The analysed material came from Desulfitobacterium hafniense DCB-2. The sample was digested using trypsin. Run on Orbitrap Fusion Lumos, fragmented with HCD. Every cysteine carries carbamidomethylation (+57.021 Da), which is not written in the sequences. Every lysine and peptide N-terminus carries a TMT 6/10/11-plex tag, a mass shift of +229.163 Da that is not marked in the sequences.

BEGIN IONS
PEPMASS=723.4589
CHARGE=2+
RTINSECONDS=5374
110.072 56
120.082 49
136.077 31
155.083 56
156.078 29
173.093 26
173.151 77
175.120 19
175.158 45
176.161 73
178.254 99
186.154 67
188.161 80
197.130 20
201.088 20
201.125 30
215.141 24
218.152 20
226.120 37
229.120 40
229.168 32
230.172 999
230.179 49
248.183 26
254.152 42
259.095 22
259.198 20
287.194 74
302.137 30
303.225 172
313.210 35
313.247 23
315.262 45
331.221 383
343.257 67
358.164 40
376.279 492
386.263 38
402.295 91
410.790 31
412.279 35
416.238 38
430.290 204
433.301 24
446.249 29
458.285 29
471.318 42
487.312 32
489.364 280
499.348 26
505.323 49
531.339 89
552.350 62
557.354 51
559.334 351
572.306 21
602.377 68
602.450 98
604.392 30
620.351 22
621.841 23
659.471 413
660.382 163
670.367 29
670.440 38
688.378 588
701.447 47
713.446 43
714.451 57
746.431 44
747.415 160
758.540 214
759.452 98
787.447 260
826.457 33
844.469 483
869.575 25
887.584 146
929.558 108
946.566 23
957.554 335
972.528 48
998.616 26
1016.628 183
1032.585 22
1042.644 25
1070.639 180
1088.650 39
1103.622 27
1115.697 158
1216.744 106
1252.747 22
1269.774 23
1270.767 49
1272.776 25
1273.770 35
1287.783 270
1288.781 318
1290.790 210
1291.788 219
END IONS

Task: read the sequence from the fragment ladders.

In neutral form, the 2+ precursor at m/z 723.4589 has a mass of 1444.903 Da.

For the y series, read from the C-terminus and start from water plus a proton (19.018):
y1 376.279: +357.261 = K(+229.16)
y2 489.364: +113.085 = L/I
y3 602.450: +113.086 = L/I
y4 659.471: +57.021 = G
y5 758.540: +99.069 = V
y6 887.584: +129.044 = E
y7 1016.628: +129.044 = E
y8 1115.697: +99.069 = V
From the final y ion to the whole peptide (MH+): 330.21 = T with the terminal +229.16

b ions: N-terminus first, starting mass one proton (1.007):
b1 331.221: +330.214 = T with the terminal +229.16
b2 430.290: +99.069 = V
b3 559.334: +129.044 = E
b4 688.378: +129.044 = E
b5 787.447: +99.069 = V
b6 844.469: +57.022 = G
b7 957.554: +113.085 = L/I
b8 1070.639: +113.085 = L/I
What remains between the final b ion and the whole peptide (MH+, less water)? 357.26 = K(+229.16)

Matched peptide: TVEEVGLLK. Calculated mass: 1444.891 Da. These steps cannot tell L from I.

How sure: very high
Matched peaks: VE-28 internal at 201.13 | VE internal at 229.12 | cleaved tag at 230.17 | EE internal at 259.10 | a1 at 303.23 | b1 at 331.22 | VEE internal at 358.16 | y1 at 376.28 | a2 at 402.30 | b2-18 at 412.28 | b2 at 430.29 | y2 at 489.36 | a3 at 531.34 | b3 at 559.33 | y3 at 602.45 | y4 at 659.47 | a4 at 660.38 | b4-18 at 670.37 | b4 at 688.38 | precursor-18^2+ at 714.45 | y5 at 758.54 | a5 at 759.45 | b5 at 787.45 | b6-18 at 826.46 | b6 at 844.47 | y6-18 at 869.58 | y6 at 887.58 | a7 at 929.56 | b7 at 957.55 | y7-18 at 998.62 | y7 at 1016.63 | a8 at 1042.64 | b8 at 1070.64 | y8 at 1115.70